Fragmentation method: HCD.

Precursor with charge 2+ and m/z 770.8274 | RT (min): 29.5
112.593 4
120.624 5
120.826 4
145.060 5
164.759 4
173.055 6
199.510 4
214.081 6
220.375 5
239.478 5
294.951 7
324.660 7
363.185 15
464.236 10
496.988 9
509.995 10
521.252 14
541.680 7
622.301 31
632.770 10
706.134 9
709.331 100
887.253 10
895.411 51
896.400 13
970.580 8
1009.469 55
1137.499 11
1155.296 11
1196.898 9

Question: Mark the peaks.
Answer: 145.060 = a_2 | 173.055 = b_2 | 363.185 = y_3 | 464.236 = y_4 | 521.252 = y_5 | 622.301 = y_6 | 632.770 = y_12-17^2 | 709.331 = y_7 | 895.411 = y_8 | 1137.499 = y_10

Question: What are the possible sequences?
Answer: GDSGSQNWSTGTTDK, confident

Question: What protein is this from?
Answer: Syntaxin-6 (STX6, O43752), residues 125 to 139.

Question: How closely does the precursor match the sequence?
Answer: A theoretical m/z of 770.8291 puts the error at -2.3 ppm.

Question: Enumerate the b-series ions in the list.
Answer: b2.